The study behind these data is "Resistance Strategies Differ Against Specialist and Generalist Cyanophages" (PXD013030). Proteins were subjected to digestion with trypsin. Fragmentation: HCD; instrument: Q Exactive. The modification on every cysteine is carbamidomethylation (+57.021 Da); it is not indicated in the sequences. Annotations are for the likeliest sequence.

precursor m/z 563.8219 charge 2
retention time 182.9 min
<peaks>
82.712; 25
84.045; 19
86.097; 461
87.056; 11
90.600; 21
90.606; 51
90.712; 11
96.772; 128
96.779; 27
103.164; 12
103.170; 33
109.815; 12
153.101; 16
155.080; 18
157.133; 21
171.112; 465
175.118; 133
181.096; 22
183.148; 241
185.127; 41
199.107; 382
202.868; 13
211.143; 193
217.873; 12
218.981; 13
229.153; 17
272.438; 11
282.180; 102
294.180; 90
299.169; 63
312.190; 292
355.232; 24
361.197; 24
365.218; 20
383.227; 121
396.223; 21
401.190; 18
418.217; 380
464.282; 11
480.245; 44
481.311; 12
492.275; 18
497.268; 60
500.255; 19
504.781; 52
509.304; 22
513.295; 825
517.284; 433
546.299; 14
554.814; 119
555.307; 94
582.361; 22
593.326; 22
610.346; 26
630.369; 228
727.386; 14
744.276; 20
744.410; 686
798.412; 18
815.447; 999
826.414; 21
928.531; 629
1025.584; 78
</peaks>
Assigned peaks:
y(1) +R 175.118
y(2) +W 361.197
y(3) +G 418.217
y(4) +V 517.284
y(5) +L 630.369
y(6) +N 744.410
y(7) +A 815.447
y(8) +L 928.531
y(9) +P 1025.584
y(9)^2+ 513.295
b(2) +TP 199.107
b(3) +L 312.190
b(4) +A 383.227
b(5) +N 497.268
b(6) +L 610.346
y(3)-17 401.190
y(4)-17 500.255
y(6)-17 727.386
y(9)-17^2+ 504.781
b(2)-18 181.096
b(3)-18 294.180
b(4)-18 365.218
b(5)-17 480.245
b(6)-17 593.326
a(2) 171.112
a(4) 355.232
a(6) 582.361
prec-18^2+ 554.814
prec-17^2+ 555.307
internal LA-28 157.133
internal PL-28 183.148
internal LA 185.127
internal PL 211.143
internal PLA 282.180
internal LAN 299.169
internal PLAN 396.223
internal PLANL 509.304
immonium L/I 86.097
immonium N 87.056
Peptide call: TPLANLVGWR [65%]; alternatively TPIANLVGWR [35%]